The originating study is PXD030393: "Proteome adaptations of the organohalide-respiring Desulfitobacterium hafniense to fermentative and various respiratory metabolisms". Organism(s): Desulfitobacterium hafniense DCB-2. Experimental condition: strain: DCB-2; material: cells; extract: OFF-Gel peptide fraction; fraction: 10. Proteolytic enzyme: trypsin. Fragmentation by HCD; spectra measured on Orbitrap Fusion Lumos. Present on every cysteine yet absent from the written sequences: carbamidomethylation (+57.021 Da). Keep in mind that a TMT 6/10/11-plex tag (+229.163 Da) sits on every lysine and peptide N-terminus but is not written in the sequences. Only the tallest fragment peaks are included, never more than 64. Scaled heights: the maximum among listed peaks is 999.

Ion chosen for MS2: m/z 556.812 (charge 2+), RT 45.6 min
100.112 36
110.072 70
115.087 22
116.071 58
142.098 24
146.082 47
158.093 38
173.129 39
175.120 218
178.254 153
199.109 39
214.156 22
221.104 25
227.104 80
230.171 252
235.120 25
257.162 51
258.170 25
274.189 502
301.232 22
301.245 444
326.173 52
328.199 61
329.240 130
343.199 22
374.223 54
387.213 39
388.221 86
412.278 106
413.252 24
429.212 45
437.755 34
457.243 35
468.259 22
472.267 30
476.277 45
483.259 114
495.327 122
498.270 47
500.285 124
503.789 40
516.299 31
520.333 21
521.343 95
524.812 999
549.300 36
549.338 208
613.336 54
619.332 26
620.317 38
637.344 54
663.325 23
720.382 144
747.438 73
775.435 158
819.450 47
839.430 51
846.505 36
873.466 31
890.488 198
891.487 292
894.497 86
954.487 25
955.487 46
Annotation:
* 110.07 = H immonium
* 158.09 = y1-NH3
* 175.12 = y1
* 230.17 = whole tag
* 257.16 = y2-NH3
* 274.19 = y2
* 301.25 = a1
* 326.17 = int(PEV)
* 329.24 = b1
* 412.28 = b2-CH4SO
* 476.28 = b2
* 483.26 = y4-NH3
* 500.29 = y4
* 524.81 = p-CH4SO^2
* 549.34 = b3-CH4SO
* 613.34 = b3
* 619.33 = y5-H2O
* 620.32 = y5-NH3
* 637.34 = y5
* 720.38 = y6-CH4SO
* 775.44 = b5-CH4SO
* 839.43 = b5
Best match: VM[Oxidation]HPEVR (0.98)
Theoretical neutral mass: 1111.6011 Da; Backbone bonds with an ion: 5 of 6; Residues the ladder does not order: P4-E5